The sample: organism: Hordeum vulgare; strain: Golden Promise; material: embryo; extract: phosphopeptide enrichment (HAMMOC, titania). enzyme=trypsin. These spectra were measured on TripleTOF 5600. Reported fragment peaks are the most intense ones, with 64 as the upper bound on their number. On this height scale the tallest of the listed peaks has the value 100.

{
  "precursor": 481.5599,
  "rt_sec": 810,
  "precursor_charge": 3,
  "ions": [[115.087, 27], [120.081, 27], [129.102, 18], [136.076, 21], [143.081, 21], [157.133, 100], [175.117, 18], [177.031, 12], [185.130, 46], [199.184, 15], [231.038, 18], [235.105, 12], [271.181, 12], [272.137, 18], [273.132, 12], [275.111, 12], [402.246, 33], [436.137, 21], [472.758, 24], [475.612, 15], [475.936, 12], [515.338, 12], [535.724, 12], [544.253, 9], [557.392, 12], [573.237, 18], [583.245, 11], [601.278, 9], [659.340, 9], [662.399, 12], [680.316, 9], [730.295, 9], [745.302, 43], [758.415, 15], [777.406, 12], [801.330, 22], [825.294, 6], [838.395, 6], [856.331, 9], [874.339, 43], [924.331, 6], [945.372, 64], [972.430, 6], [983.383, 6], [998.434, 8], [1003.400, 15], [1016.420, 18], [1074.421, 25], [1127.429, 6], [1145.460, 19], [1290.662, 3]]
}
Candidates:
  ALIAAEYC(gsh)GVK (fairly high, 85%)
  none of these (very low, 15%)
Elemental formula: C61H99N15O21S2
Monoisotopic mass: 1441.6581 Da
Mass error: -0.2 ppm
Matched intensity: 33%
Observed mass: 1441.658 Da
Stretches of unproven order: A1-L2, Y7-K11
Fragment ions: 874.339 is y5 | 1003.400 is y6 +E | 1074.421 is y7 +A | 1145.460 is y8 +A | 573.237 is y8 2+ | 185.130 is b2 +AL | 129.102 is y1-H2O | 1127.429 is y8-H2O | 157.133 is a2 | 136.076 is imm. Y